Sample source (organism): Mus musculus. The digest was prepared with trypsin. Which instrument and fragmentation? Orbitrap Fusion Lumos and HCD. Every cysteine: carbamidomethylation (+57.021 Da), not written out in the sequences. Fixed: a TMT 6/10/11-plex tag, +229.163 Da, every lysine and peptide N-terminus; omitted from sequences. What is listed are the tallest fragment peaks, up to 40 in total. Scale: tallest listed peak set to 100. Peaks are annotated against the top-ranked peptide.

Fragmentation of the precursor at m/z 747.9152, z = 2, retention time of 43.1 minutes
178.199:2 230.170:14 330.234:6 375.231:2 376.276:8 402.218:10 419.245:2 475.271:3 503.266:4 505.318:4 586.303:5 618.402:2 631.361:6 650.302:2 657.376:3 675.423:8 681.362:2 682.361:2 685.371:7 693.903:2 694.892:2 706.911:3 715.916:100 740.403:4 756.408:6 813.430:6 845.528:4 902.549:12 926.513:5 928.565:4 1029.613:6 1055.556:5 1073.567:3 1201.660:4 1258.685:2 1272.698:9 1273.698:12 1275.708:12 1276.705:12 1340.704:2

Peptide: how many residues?
10 amino acid residues.

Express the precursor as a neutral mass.
That works out to 1493.816 Da: (m/z − 1.00728) × 2.

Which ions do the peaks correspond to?
230.170 is cleaved tag, 376.276 is y1, 402.218 is b2, 475.271 is a3, 503.266 is b3, 505.318 is y2, 586.303 is b4-CH4SO, 618.402 is y3, 650.302 is b4, 675.423 is y4, 685.371 is b5-CH4SO, 715.916 is prec-CH4SO++, 756.408 is b6-CH4SO, 813.430 is b7-CH4SO, 845.528 is y6, 926.513 is b8-CH4SO, 928.565 is y7-CH4SO, 1029.613 is y8-CH4SO, 1055.556 is b9-CH4SO

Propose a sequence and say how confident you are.
GDTM(+15.99)VAGLEK (99%)